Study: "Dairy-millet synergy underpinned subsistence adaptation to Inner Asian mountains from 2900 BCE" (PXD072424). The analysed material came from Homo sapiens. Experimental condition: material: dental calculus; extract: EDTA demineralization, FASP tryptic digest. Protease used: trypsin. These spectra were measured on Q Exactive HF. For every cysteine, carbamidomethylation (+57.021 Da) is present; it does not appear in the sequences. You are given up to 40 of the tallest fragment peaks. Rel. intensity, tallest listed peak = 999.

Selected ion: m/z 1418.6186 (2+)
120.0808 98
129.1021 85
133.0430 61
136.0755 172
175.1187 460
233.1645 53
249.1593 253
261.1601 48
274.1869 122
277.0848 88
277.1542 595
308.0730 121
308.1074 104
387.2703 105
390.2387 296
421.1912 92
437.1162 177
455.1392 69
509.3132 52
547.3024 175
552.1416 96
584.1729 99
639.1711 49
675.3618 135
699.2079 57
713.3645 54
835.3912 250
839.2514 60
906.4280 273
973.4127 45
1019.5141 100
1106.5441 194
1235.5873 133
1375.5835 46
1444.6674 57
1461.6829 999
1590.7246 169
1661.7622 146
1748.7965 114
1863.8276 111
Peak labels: 1461.6829 = y12 | 277.1542 = b2 | 175.1187 = y1 | 390.2387 = b3 | 906.4280 = y7 | 249.1593 = a2 | 835.3912 = y6 | 1106.5441 = y9 | 437.1162 = int(CM(ox)E) | 547.3024 = y4 | 136.0755 = imm(Y) | 1590.7246 = y13 | 1661.7622 = y14 | 675.3618 = y5 | 1235.5873 = y10 | 274.1869 = y2 | 308.0730 = int(CM(ox)) | 1748.7965 = y15 | 1863.8276 = y16 | 387.2703 = y3 | 308.1074 = int(FC) | 1019.5141 = y8 | 120.0808 = imm(F) | 552.1416 = int(CM(ox)EN(deam)) | 421.1912 = int(LFC) | 277.0848 = int(M(ox)E) | 455.1392 = int(FCM(ox)) | 133.0430 = imm(C(cam)) | 1444.6674 = y12-NH3 | 233.1645 = int(LF-CO) | 261.1601 = int(LF) | 973.4127 = b7
Leading candidate: YLLFCM(ox)EN(deam)SAEPEQ(deam)SLACQCLVR
P(correct): 0.95
Lower-ranked matches: none
PTMs: oxidation on M6, deamidation on N8 and deamidation on Q14
Error: +0.1 ppm
Share of listed intensity explained: 92%
Backbone bonds with an ion: 17 of 22
Organism: Bos taurus